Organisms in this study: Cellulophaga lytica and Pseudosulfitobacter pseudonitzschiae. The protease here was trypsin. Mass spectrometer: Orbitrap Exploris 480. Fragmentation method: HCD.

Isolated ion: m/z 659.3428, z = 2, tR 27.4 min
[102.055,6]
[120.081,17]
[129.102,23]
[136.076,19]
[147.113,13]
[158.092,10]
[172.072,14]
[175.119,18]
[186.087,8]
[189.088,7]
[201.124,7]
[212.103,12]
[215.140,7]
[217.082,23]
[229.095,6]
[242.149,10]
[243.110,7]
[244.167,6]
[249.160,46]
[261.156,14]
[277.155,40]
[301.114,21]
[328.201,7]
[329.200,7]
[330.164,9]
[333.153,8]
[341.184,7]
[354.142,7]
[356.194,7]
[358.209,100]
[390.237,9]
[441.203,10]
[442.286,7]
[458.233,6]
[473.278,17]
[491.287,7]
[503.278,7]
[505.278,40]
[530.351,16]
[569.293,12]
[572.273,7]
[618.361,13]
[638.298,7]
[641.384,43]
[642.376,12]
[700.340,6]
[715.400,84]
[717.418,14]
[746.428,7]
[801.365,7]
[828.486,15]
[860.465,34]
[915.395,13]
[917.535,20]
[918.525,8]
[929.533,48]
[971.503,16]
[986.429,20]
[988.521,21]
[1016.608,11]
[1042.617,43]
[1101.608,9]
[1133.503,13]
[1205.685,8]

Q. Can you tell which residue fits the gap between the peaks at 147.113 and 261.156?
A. Spacing 114.043 -> asparagine (N), residue mass 114.043.

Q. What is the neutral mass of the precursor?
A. Multiplying (m/z − 1.00728) by 2 gives a neutral mass of 1316.671 Da.

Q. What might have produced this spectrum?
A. TDIQNQLFPNK
Probability correct: 0.99

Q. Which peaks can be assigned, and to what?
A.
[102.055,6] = unassigned
[120.081,17] = Imm-F
[129.102,23] = y1-H2O
[136.076,19] = unassigned
[147.113,13] = y1
[158.092,10] = unassigned
[172.072,14] = unassigned
[175.119,18] = unassigned
[186.087,8] = unassigned
[189.088,7] = a2
[201.124,7] = unassigned
[212.103,12] = unassigned
[215.140,7] = unassigned
[217.082,23] = b2
[229.095,6] = unassigned
[242.149,10] = unassigned
[243.110,7] = unassigned
[244.167,6] = unassigned
[249.160,46] = unassigned
[261.156,14] = y2
[277.155,40] = unassigned
[301.114,21] = unassigned
[328.201,7] = unassigned
[329.200,7] = unassigned
[330.164,9] = b3
[333.153,8] = unassigned
[341.184,7] = y3-NH3
[354.142,7] = unassigned
[356.194,7] = int. IQN
[358.209,100] = y3
[390.237,9] = unassigned
[441.203,10] = b4-NH3
[442.286,7] = unassigned
[458.233,6] = unassigned
[473.278,17] = unassigned
[491.287,7] = unassigned
[503.278,7] = unassigned
[505.278,40] = y4
[530.351,16] = unassigned
[569.293,12] = unassigned
[572.273,7] = b5
[618.361,13] = y5
[638.298,7] = unassigned
[641.384,43] = unassigned
[642.376,12] = unassigned
[700.340,6] = unassigned
[715.400,84] = unassigned
[717.418,14] = unassigned
[746.428,7] = y6
[801.365,7] = unassigned
[828.486,15] = unassigned
[860.465,34] = y7
[915.395,13] = unassigned
[917.535,20] = unassigned
[918.525,8] = unassigned
[929.533,48] = unassigned
[971.503,16] = y8-NH3
[986.429,20] = unassigned
[988.521,21] = y8
[1016.608,11] = unassigned
[1042.617,43] = unassigned
[1101.608,9] = y9
[1133.503,13] = unassigned
[1205.685,8] = unassigned

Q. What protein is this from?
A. Putative cysteine ligase BshC (bshC, F0RH24, Cellulophaga lytica), residues 483 to 493.